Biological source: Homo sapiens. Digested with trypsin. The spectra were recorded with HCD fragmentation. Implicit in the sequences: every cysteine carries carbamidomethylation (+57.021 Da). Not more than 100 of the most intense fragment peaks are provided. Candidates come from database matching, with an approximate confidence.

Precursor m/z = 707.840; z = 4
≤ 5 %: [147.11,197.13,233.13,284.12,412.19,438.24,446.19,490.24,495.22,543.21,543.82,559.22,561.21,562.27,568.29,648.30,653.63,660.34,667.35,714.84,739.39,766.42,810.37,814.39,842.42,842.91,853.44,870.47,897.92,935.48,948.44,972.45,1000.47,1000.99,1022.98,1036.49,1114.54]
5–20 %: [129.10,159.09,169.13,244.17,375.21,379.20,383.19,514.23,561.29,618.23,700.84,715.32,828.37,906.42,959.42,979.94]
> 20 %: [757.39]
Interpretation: KDSDDGPIMWVRPGEQM(ox)IPVADMPK
Conf.: confident
Modifications: oxidation on M17
Backbone bonds with an ion: 13 of 24
Protein: Lysine-specific demethylase RSBN1L (RSBN1L, Q6PCB5)
Location: 511-535
Species: Homo sapiens
Order taken from the database: K1-D4, D5-G6, P7-I8, W10-R12, P13-Q16, V20-A21
Annotated peaks: 757.39 = y7, 828.37 = b8, 979.94 = b17 2+, 906.42 = b16 2+, 959.42 = b9, 514.23 = internal-PVADM, 700.84 = b12 2+, 159.09 = Imm-W, 375.21 = y3, 383.19 = internal-DGPI, 244.17 = y2, 379.20 = y7 2+, 618.23 = b6, 129.10 = y1-H2O, 169.13 = internal-PV-CO, 935.48 = y16 2+, 870.47 = y8, 559.22 = internal-PGEQM(ox), 660.34 = y6, 1036.49 = b18 2+, 197.13 = internal-PV, 1000.99 = y17 2+, 653.63 = b17 3+, 412.19 = internal-PGEQ, 446.19 = b4, 714.84 = y13 2+, 810.37 = b8-H2O, 147.11 = y1, 490.24 = y4, 284.12 = internal-PGE, 739.39 = y7-H2O, 543.21 = b5-H2O